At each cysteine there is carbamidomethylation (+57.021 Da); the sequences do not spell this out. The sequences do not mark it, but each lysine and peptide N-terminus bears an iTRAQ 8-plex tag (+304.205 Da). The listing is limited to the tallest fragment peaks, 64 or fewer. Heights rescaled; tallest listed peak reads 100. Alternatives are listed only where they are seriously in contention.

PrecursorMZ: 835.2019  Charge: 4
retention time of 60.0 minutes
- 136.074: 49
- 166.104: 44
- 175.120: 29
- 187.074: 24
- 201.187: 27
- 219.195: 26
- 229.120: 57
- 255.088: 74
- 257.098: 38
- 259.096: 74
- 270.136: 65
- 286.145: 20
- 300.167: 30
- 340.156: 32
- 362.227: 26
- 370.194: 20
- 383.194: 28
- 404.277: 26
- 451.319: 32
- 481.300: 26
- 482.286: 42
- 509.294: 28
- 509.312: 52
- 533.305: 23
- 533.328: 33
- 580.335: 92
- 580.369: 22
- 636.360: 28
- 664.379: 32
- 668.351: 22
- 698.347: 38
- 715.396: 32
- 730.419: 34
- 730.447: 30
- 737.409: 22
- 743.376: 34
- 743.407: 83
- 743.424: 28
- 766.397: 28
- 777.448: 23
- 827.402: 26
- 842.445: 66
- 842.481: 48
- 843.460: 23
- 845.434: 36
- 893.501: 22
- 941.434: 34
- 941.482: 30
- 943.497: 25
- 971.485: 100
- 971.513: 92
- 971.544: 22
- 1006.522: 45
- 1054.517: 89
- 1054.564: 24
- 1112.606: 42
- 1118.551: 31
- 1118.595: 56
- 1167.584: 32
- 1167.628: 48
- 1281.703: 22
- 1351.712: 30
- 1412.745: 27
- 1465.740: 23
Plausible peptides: {"GFAYVEFVEIDAVQNALLLNESELHGR": "99%"}
Precursor error: +14.6 ppm
Matched intensity: 33%
Order not fixed by the main ion series: G1-F2, V8-N15, A16-L17, S22-E23, L24-G26
What each peak is:
- 136.074: 49 (imm Y)
- 166.104: 44 (?)
- 175.120: 29 (y(1))
- 187.074: 24 (?)
- 201.187: 27 (?)
- 219.195: 26 (?)
- 229.120: 57 (?)
- 255.088: 74 (?)
- 257.098: 38 (?)
- 259.096: 74 (?)
- 270.136: 65 (?)
- 286.145: 20 (?)
- 300.167: 30 (?)
- 340.156: 32 (?)
- 362.227: 26 (?)
- 370.194: 20 (?)
- 383.194: 28 (?)
- 404.277: 26 (?)
- 451.319: 32 (?)
- 481.300: 26 (a(2))
- 482.286: 42 (y(4))
- 509.294: 28 (b(2))
- 509.312: 52 (?)
- 533.305: 23 (?)
- 533.328: 33 (?)
- 580.335: 92 (b(3))
- 580.369: 22 (?)
- 636.360: 28 (?)
- 664.379: 32 (?)
- 668.351: 22 (?)
- 698.347: 38 (y(6))
- 715.396: 32 (?)
- 730.419: 34 (?)
- 730.447: 30 (?)
- 737.409: 22 (?)
- 743.376: 34 (?)
- 743.407: 83 (b(4))
- 743.424: 28 (?)
- 766.397: 28 (?)
- 777.448: 23 (?)
- 827.402: 26 (y(7))
- 842.445: 66 (?)
- 842.481: 48 (b(5))
- 843.460: 23 (?)
- 845.434: 36 (?)
- 893.501: 22 (?)
- 941.434: 34 (y(8))
- 941.482: 30 (?)
- 943.497: 25 (?)
- 971.485: 100 (?)
- 971.513: 92 (b(6))
- 971.544: 22 (?)
- 1006.522: 45 (?)
- 1054.517: 89 (y(9))
- 1054.564: 24 (?)
- 1112.606: 42 (?)
- 1118.551: 31 (?)
- 1118.595: 56 (b(7))
- 1167.584: 32 (?)
- 1167.628: 48 (y(10))
- 1281.703: 22 (?)
- 1351.712: 30 (y(12))
- 1412.745: 27 (?)
- 1465.740: 23 (?)

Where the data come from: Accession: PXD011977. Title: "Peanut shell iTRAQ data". Sample source (organism): Arachis hypogaea. Peptides were produced with trypsin as the protease. The peptides were measured on TripleTOF 5600.